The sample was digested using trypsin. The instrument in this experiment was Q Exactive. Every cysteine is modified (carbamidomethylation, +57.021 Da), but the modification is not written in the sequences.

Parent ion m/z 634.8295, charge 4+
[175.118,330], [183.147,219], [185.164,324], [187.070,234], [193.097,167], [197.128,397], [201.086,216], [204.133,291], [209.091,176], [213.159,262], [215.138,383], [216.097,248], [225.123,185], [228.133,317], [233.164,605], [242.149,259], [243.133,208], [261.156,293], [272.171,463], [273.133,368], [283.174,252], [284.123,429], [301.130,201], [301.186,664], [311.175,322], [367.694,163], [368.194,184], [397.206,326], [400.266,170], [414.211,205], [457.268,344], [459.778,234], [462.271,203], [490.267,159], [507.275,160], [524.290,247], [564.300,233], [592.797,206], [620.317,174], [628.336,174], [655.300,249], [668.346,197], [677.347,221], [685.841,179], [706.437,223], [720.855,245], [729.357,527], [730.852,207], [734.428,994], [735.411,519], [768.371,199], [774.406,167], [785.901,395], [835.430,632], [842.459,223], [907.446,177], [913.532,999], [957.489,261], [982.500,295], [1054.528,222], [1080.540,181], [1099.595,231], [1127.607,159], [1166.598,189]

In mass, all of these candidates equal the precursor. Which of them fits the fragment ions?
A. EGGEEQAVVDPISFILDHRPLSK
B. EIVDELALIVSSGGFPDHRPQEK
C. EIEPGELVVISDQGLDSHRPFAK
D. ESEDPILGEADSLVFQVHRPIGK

Select C (EIEPGELVVISDQGLDSHRPFAK).

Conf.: 0.99
Ion assignments: [(215.138, "a2"), (225.123, "b2-H2O"), (243.133, "b2"), (284.123, "internal EPG"), (397.206, "internal IEPG"), (462.271, "y4"), (564.300, "y10^2"), (628.336, "y11^2"), (655.300, "b6"), (685.841, "y12^2"), (720.855, "y13-NH3^2"), (729.357, "y13^2"), (768.371, "b7"), (785.901, "y14^2"), (835.430, "y15^2"), (842.459, "y7"), (957.489, "y8"), (1127.607, "y10")]